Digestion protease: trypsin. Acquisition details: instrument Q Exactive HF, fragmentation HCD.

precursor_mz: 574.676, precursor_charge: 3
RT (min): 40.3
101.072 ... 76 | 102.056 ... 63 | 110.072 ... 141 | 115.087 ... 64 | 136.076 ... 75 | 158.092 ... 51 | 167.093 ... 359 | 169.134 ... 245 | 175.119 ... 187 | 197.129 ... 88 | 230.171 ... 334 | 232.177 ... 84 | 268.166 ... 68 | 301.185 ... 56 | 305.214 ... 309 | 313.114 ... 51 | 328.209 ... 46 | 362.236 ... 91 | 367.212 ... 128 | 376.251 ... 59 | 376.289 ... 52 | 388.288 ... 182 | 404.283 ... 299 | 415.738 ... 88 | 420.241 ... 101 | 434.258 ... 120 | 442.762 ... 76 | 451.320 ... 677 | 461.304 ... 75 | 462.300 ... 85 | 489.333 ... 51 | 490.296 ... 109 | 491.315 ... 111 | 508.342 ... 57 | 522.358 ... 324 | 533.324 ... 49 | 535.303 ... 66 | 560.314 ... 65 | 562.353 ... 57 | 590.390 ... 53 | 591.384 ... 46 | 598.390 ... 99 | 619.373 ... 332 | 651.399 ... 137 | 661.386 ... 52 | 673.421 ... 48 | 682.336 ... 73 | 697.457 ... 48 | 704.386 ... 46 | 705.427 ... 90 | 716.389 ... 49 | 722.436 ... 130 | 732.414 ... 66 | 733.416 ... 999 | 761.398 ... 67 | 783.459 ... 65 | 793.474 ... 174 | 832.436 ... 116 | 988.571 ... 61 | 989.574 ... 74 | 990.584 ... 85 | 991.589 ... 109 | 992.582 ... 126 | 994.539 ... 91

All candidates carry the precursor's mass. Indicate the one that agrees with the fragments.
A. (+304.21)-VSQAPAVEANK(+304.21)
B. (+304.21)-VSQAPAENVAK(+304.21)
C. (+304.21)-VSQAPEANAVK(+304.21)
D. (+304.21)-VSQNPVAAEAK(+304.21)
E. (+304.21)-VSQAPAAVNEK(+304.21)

D. The matched b and y ions number 4 for A, 5 for B, 4 for C, 9 for D and 5 for E.

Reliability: 0.99
Peak labels:
101.072,imm. Q
102.056,imm. E
268.166,internal PVA
305.214,intact tag
376.289,a1+
404.283,b1+
451.320,y1+
491.315,b2+
522.358,y2+
591.384,a3+
619.373,b3+
651.399,y3+
716.389,b4-NH3+
722.436,y4+
733.416,b4+
793.474,y5+